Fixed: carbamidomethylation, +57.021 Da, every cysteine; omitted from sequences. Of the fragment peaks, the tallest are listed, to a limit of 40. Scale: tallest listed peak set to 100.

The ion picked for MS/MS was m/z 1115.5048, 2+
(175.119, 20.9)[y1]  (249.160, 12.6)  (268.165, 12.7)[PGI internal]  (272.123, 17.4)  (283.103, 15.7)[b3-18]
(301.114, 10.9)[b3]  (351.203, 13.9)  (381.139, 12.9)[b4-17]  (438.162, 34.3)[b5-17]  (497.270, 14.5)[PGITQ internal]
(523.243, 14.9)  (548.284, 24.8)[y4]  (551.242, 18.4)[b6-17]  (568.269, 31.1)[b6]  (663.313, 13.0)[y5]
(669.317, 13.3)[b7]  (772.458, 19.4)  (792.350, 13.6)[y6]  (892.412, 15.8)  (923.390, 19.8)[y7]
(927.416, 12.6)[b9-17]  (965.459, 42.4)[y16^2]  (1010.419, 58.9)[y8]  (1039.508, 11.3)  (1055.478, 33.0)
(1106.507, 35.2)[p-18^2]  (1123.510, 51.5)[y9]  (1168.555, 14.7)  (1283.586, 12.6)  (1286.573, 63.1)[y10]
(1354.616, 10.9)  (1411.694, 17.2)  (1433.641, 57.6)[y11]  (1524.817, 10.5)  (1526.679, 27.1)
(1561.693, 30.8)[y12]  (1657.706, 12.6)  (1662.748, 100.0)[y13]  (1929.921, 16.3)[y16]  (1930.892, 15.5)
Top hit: QGDPGITQFYLSMEDELMR 0.90
Intensity explained: 74%
Bonds covered: 12 of 18
Protein match: Protein translocase subunit SecA (secA, A0ABM5M1H7)
Position in protein: 529-547

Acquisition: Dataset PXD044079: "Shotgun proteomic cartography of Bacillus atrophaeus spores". Source species: Bacillus atrophaeus ATCC 9372. Conditions of this sample: strain: ATCC 9372; material: spores; extract: SDS-PAGE single band, trypsin digest. The digesting enzyme was trypsin. The data come from Q Exactive HF.